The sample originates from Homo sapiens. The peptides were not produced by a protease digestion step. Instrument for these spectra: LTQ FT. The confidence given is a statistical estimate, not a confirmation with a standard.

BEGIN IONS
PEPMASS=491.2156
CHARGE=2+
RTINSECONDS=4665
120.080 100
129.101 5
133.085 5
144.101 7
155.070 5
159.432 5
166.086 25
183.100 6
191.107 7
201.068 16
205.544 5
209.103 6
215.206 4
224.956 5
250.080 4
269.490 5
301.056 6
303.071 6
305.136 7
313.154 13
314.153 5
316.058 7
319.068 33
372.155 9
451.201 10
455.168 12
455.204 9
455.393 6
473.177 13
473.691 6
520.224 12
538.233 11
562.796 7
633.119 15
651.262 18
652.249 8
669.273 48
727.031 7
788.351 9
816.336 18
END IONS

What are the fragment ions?
166.086 is y1+; 313.154 is y2+; 209.103 is b2+; 451.201 is b5+; 538.233 is b6+; 669.273 is b7+; 816.336 is b8+; 305.136 is b3-H2O+; 520.224 is b6-H2O+; 651.262 is b7-H2O+; 652.249 is b7-NH3+; 788.351 is a8+; 120.080 is F immonium

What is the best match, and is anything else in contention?
HANGASMFF
Conf.: high, 99%
Could also be: n/a

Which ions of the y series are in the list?
y1 and y2.